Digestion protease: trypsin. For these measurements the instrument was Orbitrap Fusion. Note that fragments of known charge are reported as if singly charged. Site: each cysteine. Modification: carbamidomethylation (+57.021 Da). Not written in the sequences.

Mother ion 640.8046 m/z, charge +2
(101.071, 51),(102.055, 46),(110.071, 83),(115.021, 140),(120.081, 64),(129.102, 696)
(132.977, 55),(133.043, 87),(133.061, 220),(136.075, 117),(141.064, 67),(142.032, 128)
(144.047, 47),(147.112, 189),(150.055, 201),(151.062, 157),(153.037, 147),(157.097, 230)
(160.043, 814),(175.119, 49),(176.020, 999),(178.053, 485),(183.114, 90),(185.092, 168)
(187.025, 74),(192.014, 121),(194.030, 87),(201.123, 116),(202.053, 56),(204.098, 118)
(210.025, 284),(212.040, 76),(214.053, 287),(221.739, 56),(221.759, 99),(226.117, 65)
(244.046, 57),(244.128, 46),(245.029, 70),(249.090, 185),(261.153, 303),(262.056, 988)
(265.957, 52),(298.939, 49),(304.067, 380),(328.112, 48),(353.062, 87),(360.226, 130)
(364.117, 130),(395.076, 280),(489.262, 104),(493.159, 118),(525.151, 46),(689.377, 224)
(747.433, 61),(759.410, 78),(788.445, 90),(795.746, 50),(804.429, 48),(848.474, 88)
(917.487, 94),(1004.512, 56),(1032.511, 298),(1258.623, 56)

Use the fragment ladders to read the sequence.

Precursor m/z = 640.8046, charge = 2+, neutral mass = 1279.595 Da.

y series, read from the C-terminus, starting from water plus a proton (19.018):
y1 147.112: +128.094 = K
y2 261.153: +114.041 = N
y3 360.226: +99.073 = V
y4 489.262: +129.036 = E
y6 689.377: +200.115 = possibly L/I + S, or T + V
y7 788.445: +99.068 = V
y8 917.487: +129.042 = E
y9 1032.511: +115.024 = D
From: last y ion; to: whole peptide (MH+); difference: 248.09 = possibly M(+15.99) + T

b series | from N-terminus | start H+ (1.007):
b2 249.090: +248.083 = possibly M(+15.99) + T
b3 364.117: +115.027 = D
b4 493.159: +129.042 = E

These singly charged ions give only part of the sequence: [248.083]DEV[200.115]EVNK.

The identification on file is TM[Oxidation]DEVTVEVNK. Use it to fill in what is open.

- TM[Oxidation]: calculated 248.083, observed 248.083
- TV: calculated 200.116, observed 200.115
Calculated mass 1279.597 Da; observed 1279.595 Da.

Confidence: near certain, 99%
Ions assigned: y1 147.112 | y2 261.153 | y3 360.226 | y4 489.262 | y6 689.377 | y7 788.445 | y8 917.487 | y9 1032.511 | b2 249.090 | b3 364.117 | b4 493.159 | y1-H2O 129.102 | y2-NH3 244.128 | b2-CH4SO 185.092 | E immonium 102.055